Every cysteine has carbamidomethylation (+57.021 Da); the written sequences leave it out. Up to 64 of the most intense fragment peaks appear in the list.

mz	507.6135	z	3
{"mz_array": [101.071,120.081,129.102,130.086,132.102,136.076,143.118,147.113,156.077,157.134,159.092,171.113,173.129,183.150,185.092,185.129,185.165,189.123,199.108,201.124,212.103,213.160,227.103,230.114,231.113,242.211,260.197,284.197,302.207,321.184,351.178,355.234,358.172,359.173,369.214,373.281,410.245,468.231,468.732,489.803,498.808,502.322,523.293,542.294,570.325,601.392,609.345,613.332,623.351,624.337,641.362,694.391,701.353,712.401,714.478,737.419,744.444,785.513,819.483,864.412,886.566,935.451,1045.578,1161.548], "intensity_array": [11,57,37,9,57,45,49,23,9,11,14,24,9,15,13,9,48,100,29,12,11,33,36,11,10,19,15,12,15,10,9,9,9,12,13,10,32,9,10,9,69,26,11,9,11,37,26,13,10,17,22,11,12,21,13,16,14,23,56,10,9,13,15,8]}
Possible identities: {"AGFTVPEPLSLRPH": "leaning, 70%"}
Annotation: 120.081 imm. F, 819.483 y7+, 410.245 y7++, 609.345 y5+, 1045.578 y9+, 359.173 b4-H2O+, 523.293 y9++, 101.071 a2+, 623.351 y11++, 156.077 y1+

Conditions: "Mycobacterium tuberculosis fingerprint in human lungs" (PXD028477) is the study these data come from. Species listed for the study: Homo sapiens and Mycobacterium tuberculosis H37Rv. Protease for the digest: trypsin. Spectra were acquired on Q Exactive HF-X.